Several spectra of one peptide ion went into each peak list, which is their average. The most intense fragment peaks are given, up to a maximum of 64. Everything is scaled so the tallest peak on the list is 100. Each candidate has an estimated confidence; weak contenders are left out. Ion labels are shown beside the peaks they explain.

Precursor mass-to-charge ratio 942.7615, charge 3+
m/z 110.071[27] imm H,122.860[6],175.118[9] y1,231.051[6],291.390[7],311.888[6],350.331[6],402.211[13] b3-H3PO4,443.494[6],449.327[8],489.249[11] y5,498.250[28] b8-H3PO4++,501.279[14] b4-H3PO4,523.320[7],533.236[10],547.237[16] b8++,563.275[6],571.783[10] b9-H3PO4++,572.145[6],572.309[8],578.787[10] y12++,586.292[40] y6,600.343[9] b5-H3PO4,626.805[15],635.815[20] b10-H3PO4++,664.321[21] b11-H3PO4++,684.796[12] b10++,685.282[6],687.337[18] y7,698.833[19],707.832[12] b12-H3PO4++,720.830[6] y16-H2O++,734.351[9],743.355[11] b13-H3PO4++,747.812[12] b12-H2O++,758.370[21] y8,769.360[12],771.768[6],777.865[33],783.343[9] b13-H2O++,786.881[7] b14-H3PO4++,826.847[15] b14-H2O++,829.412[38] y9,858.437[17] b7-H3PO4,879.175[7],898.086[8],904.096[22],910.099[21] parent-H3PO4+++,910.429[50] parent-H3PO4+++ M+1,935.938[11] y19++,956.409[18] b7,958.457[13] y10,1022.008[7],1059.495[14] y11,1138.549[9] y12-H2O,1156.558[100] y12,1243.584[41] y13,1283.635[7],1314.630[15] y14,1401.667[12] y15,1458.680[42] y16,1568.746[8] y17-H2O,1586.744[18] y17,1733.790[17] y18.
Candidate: (itraq4)-T(ph)SSVVEEHFQGSASPTEAATPAAGDR
Probability correct: 0.55
Other possibilities: (itraq4)-TSS(ph)VVEEHFQGSASPTEAATPAAGDR 0.25; (itraq4)-TS(ph)SVVEEHFQGSASPTEAATPAAGDR 0.15
Species: Mus musculus

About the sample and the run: Sampled organism(s): Mus musculus. These are HCD spectra.